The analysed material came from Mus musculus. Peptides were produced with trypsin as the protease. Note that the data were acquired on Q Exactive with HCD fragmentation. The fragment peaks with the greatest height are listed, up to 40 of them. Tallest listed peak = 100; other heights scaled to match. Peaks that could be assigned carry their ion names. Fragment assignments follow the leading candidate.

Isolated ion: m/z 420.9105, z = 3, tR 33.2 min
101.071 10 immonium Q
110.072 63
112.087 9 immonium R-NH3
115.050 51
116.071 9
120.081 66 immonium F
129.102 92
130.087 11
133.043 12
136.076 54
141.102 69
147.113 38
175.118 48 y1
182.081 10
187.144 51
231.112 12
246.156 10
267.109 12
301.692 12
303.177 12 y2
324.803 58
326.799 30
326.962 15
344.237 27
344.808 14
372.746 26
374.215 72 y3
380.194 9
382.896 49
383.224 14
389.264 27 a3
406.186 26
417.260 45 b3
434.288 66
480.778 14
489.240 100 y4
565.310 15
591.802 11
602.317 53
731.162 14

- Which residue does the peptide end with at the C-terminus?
  R = arginine.

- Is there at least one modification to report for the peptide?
  Yes, the following: a diglycine remnant of ubiquitin on K4.

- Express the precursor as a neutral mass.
  Subtract 1.00728 from the m/z and multiply the result by 3: 1259.710 Da.

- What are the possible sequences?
  RFIK[+114.0429]LDAQR, probability 99%